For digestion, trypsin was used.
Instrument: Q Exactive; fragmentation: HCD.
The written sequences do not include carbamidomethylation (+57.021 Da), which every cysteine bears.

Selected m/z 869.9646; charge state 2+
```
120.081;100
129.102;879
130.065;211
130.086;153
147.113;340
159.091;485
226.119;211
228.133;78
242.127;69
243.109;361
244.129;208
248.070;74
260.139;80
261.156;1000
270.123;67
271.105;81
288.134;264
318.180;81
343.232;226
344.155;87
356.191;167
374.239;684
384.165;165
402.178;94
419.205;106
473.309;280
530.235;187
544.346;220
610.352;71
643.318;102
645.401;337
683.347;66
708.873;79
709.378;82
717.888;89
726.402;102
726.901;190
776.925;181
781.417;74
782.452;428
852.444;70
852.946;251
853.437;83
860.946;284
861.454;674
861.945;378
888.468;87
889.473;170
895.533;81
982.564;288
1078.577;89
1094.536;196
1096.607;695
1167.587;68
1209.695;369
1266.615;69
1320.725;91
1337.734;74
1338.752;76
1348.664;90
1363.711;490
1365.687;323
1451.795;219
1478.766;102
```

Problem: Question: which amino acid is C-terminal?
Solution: Residue: lysine (K).

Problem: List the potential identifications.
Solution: WTNQLNSLHTAVINK 99%

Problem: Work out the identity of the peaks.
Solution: y2 at 261.156, y1-H2O at 129.102, y10 at 1096.607, y3 at 374.239, prec-NH3(2+) at 861.454, Imm-W at 159.091, y7 at 782.452, y11 at 1209.695, internal NQ at 243.109, y1 at 147.113, b12 at 1365.687, y9 at 982.564, y4 at 473.309, b2 at 288.134, y5 at 544.346, y13 at 1451.795, y2-NH3 at 244.129, b9 at 1094.536, b4 at 530.235, y14(2+) at 776.925, internal NQL at 356.191, b3-H2O at 384.165, y1-NH3 at 130.086, b5 at 643.318, y13(2+) at 726.402, b13 at 1478.766, b3 at 402.178, y12-NH3 at 1320.725, b12-NH3 at 1348.664, y13-NH3(2+) at 717.888, internal TNQ at 344.155, y8 at 895.533, a2 at 260.139, internal LN at 228.133, b11 at 1266.615, b2-H2O at 270.123, b12(2+) at 683.347

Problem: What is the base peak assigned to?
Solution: m/z 261.156 is identified as y2, representing the last 2 residues (NK), charge 1+.

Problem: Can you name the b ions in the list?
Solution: b2, b3, b4, b5, b9, b11, b12 and b13.

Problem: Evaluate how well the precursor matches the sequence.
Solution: We calculate m/z 869.9654, so the error is -0.9 ppm.